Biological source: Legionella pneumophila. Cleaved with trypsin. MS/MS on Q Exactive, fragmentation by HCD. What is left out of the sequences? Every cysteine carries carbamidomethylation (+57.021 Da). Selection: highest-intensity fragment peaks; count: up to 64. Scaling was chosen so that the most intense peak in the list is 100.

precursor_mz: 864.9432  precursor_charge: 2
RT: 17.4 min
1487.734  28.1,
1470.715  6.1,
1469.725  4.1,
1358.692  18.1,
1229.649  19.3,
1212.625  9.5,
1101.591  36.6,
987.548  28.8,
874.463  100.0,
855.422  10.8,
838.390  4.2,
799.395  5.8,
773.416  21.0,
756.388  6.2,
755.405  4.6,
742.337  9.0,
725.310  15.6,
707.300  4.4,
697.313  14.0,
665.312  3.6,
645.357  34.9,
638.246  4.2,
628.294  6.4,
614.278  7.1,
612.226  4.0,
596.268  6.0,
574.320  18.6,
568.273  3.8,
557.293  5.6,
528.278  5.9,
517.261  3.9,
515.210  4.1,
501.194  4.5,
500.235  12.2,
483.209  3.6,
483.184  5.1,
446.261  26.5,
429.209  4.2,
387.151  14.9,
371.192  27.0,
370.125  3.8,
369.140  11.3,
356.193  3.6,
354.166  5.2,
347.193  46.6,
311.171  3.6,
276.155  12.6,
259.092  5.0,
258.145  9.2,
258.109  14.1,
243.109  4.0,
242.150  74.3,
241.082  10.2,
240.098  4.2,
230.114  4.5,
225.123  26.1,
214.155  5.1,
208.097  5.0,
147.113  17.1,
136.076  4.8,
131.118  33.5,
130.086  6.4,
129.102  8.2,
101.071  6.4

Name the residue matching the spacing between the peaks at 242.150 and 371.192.
The spacing comes out at 129.042. That corresponds to glutamate (E), residue mass 129.043.

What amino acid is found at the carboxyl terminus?
K, lysine.

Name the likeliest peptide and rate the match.
#1 LQEEQNITQAQVAEK - almost certain, 99%

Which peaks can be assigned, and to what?
101.071	immonium Q
129.102	y1-18
130.086	y1-17
147.113	y1
214.155	a2
225.123	b2-17
230.114	internal TQ
240.098	internal QE-18
241.082	internal EE-18
242.150	b2
243.109	internal QN
258.109	internal QE
258.145	y2-18
259.092	internal EE
276.155	y2
347.193	y3
354.166	b3-17
356.193	internal QNI
369.140	internal QEE-18
371.192	b3
387.151	internal QEE
429.209	internal TQAQ
446.261	y4
483.209	b4-17
500.235	b4
501.194	internal EEQN
515.210	internal QEEQ
557.293	y5-17
574.320	y5
628.294	b5
645.357	y6
725.310	b6-17
742.337	b6
755.405	y7-18
756.388	y7-17
773.416	y7
799.395	y14-18^2
838.390	b7-17
855.422	b7
874.463	y8
987.548	y9
1101.591	y10
1212.625	y11-17
1229.649	y11
1358.692	y12
1469.725	y13-18
1470.715	y13-17
1487.734	y13